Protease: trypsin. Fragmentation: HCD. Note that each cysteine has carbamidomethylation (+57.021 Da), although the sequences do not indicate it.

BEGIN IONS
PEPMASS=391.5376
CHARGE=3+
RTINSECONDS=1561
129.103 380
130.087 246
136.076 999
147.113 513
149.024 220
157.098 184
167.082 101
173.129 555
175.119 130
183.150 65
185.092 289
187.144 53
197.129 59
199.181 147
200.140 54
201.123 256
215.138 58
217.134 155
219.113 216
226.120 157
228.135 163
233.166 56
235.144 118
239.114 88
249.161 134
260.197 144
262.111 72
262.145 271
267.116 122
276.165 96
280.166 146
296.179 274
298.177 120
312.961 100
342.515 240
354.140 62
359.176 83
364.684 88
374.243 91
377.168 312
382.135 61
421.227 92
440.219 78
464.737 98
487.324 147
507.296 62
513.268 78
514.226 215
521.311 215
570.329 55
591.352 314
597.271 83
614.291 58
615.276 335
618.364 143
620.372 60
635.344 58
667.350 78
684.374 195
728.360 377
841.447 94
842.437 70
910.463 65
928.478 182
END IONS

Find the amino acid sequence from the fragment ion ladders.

Precursor m/z 391.5376, charge 3+, neutral mass 1171.591 Da.

The y-ion series, read from the C-terminus, with a start of 19.018 (water plus a proton):
y1 147.113: +128.095 = K
y3 377.168: +230.055 = maybe D + D
y4 514.226: +137.058 = H
y5 615.276: +101.050 = T
y6 728.360: +113.084 = L/I
y7 841.447: +113.087 = L/I
y8 928.478: +87.031 = S
Mass difference, last y ion to MH+: 244.12 = a gap (could be F + P, or L/I + M, in either order)

Reading, N- to C-terminus: {244.12}SLLTH{230.055}K (unresolved stretches are given as masses). Leu and Ile weigh the same, so both are written L.

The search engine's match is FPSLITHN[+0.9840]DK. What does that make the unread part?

244.12 Da is FP, whose residues add up to 244.121.
230.055 Da is N[+0.9840]D, whose residues add up to 230.054.
Calculated mass 1171.587 Da; observed 1171.591 Da.

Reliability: 99%
Fragment ions:
y1-H2O: 129.103
y1-NH3: 130.087
y1: 147.113
a2: 217.134
int. PSL-H2O: 280.166
int. PSL: 298.177
y9³⁺: 342.515
int. THN[+0.9840]: 354.140
y6²⁺: 364.684
y3: 377.168
y7²⁺: 421.227
y8²⁺: 464.737
y9²⁺: 513.268
y4: 514.226
y5-H2O: 597.271
y5: 615.276
y6: 728.360
y7: 841.447
y8-H2O: 910.463
y8: 928.478